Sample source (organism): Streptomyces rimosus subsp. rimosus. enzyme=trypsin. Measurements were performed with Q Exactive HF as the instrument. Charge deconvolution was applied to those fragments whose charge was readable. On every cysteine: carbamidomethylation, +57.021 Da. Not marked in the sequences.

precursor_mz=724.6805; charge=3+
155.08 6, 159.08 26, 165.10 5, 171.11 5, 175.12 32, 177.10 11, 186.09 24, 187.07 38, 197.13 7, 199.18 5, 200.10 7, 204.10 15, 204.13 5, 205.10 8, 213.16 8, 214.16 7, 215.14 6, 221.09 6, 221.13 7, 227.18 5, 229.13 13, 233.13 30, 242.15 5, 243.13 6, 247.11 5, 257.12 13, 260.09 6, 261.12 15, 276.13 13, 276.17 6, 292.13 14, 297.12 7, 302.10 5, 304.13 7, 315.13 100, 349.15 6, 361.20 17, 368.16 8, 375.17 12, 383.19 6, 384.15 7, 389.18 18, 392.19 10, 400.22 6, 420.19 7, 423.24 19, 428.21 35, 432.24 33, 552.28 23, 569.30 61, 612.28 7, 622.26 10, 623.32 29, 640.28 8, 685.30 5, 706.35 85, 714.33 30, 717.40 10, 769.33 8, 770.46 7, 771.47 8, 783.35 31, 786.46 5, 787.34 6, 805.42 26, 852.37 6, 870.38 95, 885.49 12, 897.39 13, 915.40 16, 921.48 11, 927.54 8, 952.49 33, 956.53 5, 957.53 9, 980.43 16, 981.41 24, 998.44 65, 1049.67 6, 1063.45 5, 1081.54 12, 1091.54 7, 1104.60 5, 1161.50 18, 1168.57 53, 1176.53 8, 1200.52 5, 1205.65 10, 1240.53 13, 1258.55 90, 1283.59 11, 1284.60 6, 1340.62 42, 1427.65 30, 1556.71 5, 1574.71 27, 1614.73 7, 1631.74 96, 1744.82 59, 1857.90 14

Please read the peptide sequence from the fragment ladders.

The neutral mass is 2171.020 Da for the 3+ precursor at m/z 724.6805.

y series, read from the C-terminus, beginning at water plus a proton (19.018):
y1 175.12: +156.10 = R
y2 361.20: +186.08 = W
y3 432.24: +71.04 = A
y4 569.30: +137.06 = H
y5 706.35: +137.05 = H
y6 805.42: +99.07 = V
y7 952.49: +147.07 = F
y8 1081.54: +129.05 = E
y9 1168.57: +87.03 = S
y10 1283.59: +115.02 = D
y11 1340.62: +57.03 = G
y12 1427.65: +87.03 = S
y13 1574.71: +147.06 = F
y14 1631.74: +57.03 = G
y15 1744.82: +113.08 = L/I
y16 1857.90: +113.08 = L/I
Gap between the last y ion and the whole peptide (MH+): 314.13 = possibly Q + W

Reading the b ions from the N-terminus, with a proton (1.007) as the start:
b ion 187.07: +186.06 = possibly W, or A + D, or E + G
b ion 315.13: +128.06 = Q
b ion 428.21: +113.08 = L/I

So far the sequence reads [186.06]QLLGFSGDSEFVHHAWR, with masses in place of the unread parts. Leu and Ile weigh the same, so both are written L.

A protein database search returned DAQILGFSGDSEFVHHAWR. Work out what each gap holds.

186.06: DA, 186.064 by calculation
Its calculated mass is 2171.018 Da, and the precursor gives 2171.020.

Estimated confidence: very strong, 99%
Peak identities: [(159.08, "a2"), (171.11, "internal LG"), (175.12, "y1"), (177.10, "internal GF-CO"), (187.07, "b2"), (199.18, "internal IL-CO"), (200.10, "internal AQ"), (205.10, "internal GF"), (214.16, "internal QI-CO"), (227.18, "internal IL"), (242.15, "internal QI"), (260.09, "internal SGD"), (292.13, "internal GFS"), (297.12, "b3-H2O"), (315.13, "b3"), (349.15, "internal GFSG"), (361.20, "y2"), (400.22, "a4"), (428.21, "b4"), (432.24, "y3"), (569.30, "y4"), (706.35, "y5"), (714.33, "y12^2"), (805.42, "y6"), (952.49, "y7"), (1081.54, "y8"), (1168.57, "y9"), (1283.59, "y10"), (1340.62, "y11"), (1427.65, "y12"), (1556.71, "y13-H2O"), (1574.71, "y13"), (1631.74, "y14"), (1744.82, "y15"), (1857.90, "y16")]